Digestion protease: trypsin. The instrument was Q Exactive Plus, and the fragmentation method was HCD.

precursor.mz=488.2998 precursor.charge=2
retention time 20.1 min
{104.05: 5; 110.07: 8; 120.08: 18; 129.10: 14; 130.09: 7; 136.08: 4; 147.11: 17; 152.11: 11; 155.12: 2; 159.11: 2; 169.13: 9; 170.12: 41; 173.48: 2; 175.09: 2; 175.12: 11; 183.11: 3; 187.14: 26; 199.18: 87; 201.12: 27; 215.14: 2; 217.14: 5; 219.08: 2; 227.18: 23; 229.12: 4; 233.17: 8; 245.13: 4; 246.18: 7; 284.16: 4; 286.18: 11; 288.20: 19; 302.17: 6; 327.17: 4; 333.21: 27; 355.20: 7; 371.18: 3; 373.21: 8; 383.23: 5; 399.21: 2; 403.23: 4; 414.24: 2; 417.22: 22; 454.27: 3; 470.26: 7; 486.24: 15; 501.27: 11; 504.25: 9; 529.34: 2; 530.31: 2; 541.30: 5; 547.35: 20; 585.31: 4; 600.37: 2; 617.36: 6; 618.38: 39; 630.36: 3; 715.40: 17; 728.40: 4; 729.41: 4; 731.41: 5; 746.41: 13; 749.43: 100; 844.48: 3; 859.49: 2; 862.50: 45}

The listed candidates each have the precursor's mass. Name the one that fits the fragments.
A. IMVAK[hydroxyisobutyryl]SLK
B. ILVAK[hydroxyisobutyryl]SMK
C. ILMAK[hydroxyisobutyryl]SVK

It is C, ILMAK[hydroxyisobutyryl]SVK.

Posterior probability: 0.90
Annotation: 147.11 [y1], 246.18 [y2], 333.21 [y3], 547.35 [y4], 618.38 [y5], 749.43 [y6], 862.50 [y7], 227.18 [b2], 129.10 [y1-H2O], 130.09 [y1-NH3], 529.34 [y4-H2O], 600.37 [y5-H2O], 731.41 [y6-H2O], 199.18 [a2], 217.14 [internal LM-CO], 245.13 [internal LM], 284.16 [internal K[hydroxyisobutyryl]S-H2O], 286.18 [internal AK[hydroxyisobutyryl]], 302.17 [internal K[hydroxyisobutyryl]S], 355.20 [internal AK[hydroxyisobutyryl]S-H2O], 373.21 [internal AK[hydroxyisobutyryl]S], 417.22 [internal MAK[hydroxyisobutyryl]], 504.25 [internal MAK[hydroxyisobutyryl]S], 530.31 [internal LMAK[hydroxyisobutyryl]], 104.05 [imm M]